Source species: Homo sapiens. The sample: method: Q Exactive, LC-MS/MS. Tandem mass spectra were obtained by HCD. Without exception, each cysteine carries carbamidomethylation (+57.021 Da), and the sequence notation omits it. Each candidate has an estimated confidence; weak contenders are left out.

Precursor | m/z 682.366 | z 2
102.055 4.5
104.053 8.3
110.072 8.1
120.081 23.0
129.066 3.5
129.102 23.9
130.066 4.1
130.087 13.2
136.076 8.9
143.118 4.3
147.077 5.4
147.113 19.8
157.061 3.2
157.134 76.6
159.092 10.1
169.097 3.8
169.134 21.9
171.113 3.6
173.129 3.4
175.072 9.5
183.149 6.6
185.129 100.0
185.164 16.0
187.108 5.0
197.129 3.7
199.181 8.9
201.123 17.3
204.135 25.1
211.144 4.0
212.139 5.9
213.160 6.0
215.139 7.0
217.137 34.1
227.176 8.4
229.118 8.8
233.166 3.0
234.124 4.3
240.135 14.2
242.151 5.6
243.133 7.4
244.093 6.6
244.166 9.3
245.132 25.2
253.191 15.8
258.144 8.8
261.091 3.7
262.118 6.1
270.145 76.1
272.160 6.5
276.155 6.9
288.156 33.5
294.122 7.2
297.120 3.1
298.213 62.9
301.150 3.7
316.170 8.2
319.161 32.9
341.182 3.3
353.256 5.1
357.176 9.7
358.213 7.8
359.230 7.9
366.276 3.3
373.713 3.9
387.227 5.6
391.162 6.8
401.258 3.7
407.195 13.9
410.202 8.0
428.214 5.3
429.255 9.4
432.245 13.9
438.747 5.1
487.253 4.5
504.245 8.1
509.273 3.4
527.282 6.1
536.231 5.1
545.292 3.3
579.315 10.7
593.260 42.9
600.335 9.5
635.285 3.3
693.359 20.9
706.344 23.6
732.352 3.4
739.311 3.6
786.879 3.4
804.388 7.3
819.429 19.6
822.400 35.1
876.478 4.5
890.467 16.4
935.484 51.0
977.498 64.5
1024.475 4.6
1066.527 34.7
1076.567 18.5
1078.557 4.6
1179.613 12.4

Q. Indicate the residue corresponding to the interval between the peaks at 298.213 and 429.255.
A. The gap comes to 131.042. The residue that fits is methionine (M), residue mass 131.040.

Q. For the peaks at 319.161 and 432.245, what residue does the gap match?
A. It works out to 113.084, which fits leucine or isoleucine (L/I) (residue mass 113.084).

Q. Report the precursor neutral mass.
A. (m/z − 1.00728) × 2 = 1362.717 Da.

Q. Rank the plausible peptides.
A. ALLMLENFIDGK (90%)

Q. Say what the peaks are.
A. 102.055 is immonium E | 104.053 is immonium M | 120.081 is immonium F | 129.102 is y1-H2O | 130.087 is y1-NH3 | 147.113 is y1 | 157.134 is a2 | 185.129 is b2 | 187.108 is y2-NH3 | 199.181 is internal-LL-CO | 201.123 is internal-ID-CO | 204.135 is y2 | 215.139 is internal-LE-CO | 217.137 is internal-LM-CO | 227.176 is internal-LL | 229.118 is internal-ID | 234.124 is internal-NF-CO | 243.133 is internal-LE | 244.093 is internal-EN | 245.132 is internal-LM | 262.118 is internal-NF | 298.213 is b3 | 301.150 is y3-H2O | 319.161 is y3 | 357.176 is internal-LEN | 358.213 is internal-LLM | 391.162 is internal-ENF | 401.258 is a4 | 429.255 is b4 | 432.245 is y4 | 504.245 is internal-LENF | 579.315 is y5 | 693.359 is y6 | 804.388 is y7-H2O | 822.400 is y7 | 935.484 is y8 | 1066.527 is y9 | 1179.613 is y10
Probably mixed in: SSLVSALLGEMEK (2+), giving 175.072 is b2 | 276.155 is y2 | 288.156 is b3 | 387.227 is b4 | 407.195 is y3 | 545.292 is b6 | 593.260 is y5 | 706.344 is y6 | 819.429 is y7 | 890.467 is y8 | 977.498 is y9 | 1076.567 is y10